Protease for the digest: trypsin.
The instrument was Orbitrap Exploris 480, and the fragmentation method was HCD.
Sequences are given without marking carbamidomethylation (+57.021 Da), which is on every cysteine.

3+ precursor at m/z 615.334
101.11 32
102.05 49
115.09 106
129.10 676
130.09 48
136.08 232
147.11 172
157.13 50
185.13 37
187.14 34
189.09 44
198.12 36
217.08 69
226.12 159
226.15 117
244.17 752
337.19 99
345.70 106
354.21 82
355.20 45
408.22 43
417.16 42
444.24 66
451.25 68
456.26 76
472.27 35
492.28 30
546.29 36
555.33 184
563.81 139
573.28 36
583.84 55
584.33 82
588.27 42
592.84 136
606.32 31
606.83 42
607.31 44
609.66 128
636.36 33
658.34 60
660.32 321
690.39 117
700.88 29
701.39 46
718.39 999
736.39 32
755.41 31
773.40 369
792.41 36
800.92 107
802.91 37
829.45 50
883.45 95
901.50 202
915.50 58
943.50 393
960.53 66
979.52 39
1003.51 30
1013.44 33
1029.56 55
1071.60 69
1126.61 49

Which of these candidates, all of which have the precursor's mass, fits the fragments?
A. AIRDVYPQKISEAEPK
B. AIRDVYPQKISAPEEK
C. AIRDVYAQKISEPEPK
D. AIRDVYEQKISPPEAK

Answer: A, AIRDVYPQKISEAEPK. Counting the matched b and y ions gives 21 for A, 18 for B, 10 for C and 9 for D.

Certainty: 99%
Marked peaks:
* 147.11 = y_1 +K
* 244.17 = y_2 +P
* 444.24 = y_4 +AE
* 660.32 = y_6 +SE
* 773.40 = y_7 +I
* 901.50 = y_8 +K
* 451.25 = y_8^2
* 1029.56 = y_9 +Q
* 1126.61 = y_10 +P
* 563.81 = y_10^2
* 185.13 = b_2 +AI
* 456.26 = b_4 +RD
* 555.33 = b_5 +V
* 718.39 = b_6 +Y
* 408.22 = b_7^2 +P
* 943.50 = b_8 +Q
* 1071.60 = b_9 +K
* 592.84 = b_10^2 +I
* 636.36 = b_11^2 +S
* 700.88 = b_12^2 +E
* 800.92 = b_14^2 +AE
* 129.10 = y_1-H2O
* 130.09 = y_1-NH3
* 226.15 = y_2-H2O
* 355.20 = y_3-H2O
* 583.84 = b_10-H2O^2
* 584.33 = b_10-NH3^2
* 792.41 = b_14-NH3^2
* 157.13 = a_2
* 690.39 = a_6
* 915.50 = a_8
* 609.66 = parent-NH3^3
* 189.09 = int SE-CO
* 198.12 = int PQ-CO
* 217.08 = int SE
* 226.12 = int PQ
* 354.21 = int PQK
* 417.16 = int SEAE
* 101.11 = imm(K)
* 102.05 = imm(E)
* 136.08 = imm(Y)
* 701.39 = b_12^2 M+1